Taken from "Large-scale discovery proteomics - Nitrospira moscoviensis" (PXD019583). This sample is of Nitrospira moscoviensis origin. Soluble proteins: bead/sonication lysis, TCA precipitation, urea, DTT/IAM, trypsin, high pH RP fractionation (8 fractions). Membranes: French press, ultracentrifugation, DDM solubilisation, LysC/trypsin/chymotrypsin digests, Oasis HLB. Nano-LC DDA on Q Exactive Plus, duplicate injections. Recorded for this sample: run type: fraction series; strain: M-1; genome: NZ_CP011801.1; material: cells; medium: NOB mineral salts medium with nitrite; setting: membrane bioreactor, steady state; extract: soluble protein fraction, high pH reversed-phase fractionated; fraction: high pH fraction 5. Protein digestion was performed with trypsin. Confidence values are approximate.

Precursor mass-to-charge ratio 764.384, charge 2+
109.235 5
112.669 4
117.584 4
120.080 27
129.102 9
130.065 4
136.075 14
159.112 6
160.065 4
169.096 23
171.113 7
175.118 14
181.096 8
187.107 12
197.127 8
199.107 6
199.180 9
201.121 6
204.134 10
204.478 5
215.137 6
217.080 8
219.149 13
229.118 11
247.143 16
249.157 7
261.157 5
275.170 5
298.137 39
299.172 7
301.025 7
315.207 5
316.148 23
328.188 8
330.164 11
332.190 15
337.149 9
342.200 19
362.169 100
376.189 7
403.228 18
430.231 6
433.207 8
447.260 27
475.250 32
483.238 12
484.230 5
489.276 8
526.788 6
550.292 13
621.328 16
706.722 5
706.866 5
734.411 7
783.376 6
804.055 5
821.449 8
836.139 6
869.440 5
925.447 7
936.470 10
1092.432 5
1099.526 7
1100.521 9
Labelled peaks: 298.137 -> b_3-H2O; 120.080 -> immonium F; 316.148 -> b_3; 169.096 -> b_2-H2O; 403.228 -> y_5; 621.328 -> y_7; 332.190 -> y_4; 136.075 -> immonium Y; 550.292 -> y_6; 187.107 -> b_2; 330.164 -> int(SEI); 936.470 -> y_10; 204.134 -> y_2; 1100.521 -> y_11 isotope; 129.102 -> y_1-H2O; 821.449 -> y_9; 1099.526 -> y_11; 734.411 -> y_8; 159.112 -> a_2; 275.170 -> y_3
Match: VSEIYDSIAFAGAGK
Probability correct: 0.99
Monoisotopic mass: 1526.7617 Da | Explained intensity: 38% | Protein match: Proteasome subunit alpha (prcA, A0A0K2GH61) | Residues: 55-69 | Neutral mass: 1526.753 Da